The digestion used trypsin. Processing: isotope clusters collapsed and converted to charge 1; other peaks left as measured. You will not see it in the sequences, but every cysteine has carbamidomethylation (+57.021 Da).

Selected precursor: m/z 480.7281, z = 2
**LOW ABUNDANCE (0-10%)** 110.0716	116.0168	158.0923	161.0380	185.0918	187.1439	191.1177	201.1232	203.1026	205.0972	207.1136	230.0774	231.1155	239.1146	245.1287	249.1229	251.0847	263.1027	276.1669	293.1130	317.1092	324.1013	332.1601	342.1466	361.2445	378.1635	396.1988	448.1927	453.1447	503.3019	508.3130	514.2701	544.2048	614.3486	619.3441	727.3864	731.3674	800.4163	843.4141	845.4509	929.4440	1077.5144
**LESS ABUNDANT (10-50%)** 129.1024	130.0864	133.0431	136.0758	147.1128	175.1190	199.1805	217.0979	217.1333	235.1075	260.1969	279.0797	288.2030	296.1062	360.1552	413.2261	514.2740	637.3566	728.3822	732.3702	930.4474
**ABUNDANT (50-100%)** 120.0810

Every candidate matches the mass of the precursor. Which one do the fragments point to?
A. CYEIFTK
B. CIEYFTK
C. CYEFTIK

Answer C: CYEFTIK. Matched b and y ions stand at 6 for A, 2 for B and 8 for C.

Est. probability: 0.99
Peak identities:
- 120.0810: imm(F)
- 296.1062: a2
- 147.1128: y1
- 136.0758: imm(Y)
- 133.0431: a1
- 130.0864: y1-NH3
- 129.1024: y1-H2O
- 260.1969: y2
- 637.3566: y5
- 360.1552: int(EFT-H2O)
- 361.2445: y3
- 508.3130: y4
- 619.3441: y5-H2O
- 324.1013: b2
- 293.1130: int(YE)
- 800.4163: y6
- 453.1447: b3
- 378.1635: int(EFT)
- 249.1229: int(FT)